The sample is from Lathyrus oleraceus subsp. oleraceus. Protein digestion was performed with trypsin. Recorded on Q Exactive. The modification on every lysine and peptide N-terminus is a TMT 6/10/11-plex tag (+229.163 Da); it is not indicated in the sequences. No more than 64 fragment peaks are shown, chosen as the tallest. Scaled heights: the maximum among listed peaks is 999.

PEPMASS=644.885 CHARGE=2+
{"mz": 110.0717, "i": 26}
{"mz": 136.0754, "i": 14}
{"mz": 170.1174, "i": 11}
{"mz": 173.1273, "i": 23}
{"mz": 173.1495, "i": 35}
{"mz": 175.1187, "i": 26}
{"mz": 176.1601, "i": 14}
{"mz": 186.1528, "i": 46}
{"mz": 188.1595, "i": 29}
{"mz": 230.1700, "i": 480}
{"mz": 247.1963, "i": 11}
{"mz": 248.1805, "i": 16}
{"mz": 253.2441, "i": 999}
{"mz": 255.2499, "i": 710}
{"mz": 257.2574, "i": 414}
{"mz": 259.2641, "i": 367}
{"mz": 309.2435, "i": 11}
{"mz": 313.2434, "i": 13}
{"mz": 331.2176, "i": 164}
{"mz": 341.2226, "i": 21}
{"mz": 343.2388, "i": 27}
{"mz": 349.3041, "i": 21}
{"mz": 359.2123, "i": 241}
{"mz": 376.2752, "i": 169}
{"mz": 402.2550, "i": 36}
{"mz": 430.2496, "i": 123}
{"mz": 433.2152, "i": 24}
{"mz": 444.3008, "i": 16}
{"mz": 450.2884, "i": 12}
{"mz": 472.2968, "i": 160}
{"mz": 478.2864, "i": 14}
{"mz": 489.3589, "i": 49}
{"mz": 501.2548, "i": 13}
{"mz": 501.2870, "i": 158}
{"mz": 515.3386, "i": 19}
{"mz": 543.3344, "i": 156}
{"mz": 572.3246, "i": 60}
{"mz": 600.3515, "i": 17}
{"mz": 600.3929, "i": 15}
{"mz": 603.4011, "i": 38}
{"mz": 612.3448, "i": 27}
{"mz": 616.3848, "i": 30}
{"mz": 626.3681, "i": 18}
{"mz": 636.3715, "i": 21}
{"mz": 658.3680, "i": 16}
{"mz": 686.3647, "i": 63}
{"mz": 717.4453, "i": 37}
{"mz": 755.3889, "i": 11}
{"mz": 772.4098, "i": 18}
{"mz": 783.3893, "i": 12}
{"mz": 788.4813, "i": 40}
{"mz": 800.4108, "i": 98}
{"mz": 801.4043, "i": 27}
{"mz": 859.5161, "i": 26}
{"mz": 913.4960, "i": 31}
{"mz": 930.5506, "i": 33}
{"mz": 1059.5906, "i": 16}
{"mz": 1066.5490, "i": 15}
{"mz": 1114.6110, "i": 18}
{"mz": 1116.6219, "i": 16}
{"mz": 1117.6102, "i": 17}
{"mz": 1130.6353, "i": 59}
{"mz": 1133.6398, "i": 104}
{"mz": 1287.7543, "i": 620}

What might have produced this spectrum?
1. EAAANNLK, secure

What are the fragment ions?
[(230.1700, "cleaved tag"), (359.2123, "b1"), (376.2752, "y1"), (331.2176, "a1"), (501.2870, "b3"), (430.2496, "b2"), (800.4108, "b6"), (686.3647, "b5"), (572.3246, "b4"), (489.3589, "y2"), (788.4813, "y5"), (603.4011, "y3"), (717.4453, "y4"), (402.2550, "a2"), (930.5506, "y7"), (913.4960, "b7"), (859.5161, "y6"), (636.3715, "prec-NH3²⁺"), (772.4098, "a6"), (658.3680, "a5"), (783.3893, "b6-NH3")]

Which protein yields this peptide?
Phosphatase PP2A regulatory subunit A/Splicing factor 3B subunit 1-like HEAT repeat domain-containing protein (KIW84_066139, A0A9D4WGY5, Pisum sativum), residues 454 to 461.

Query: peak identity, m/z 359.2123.
m/z 359.2123 is labelled b1, which refers to the first residue (E), charge 1+.

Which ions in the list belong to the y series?
y1, y2, y3, y4, y5, y6 and y7.

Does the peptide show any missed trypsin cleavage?
There are none.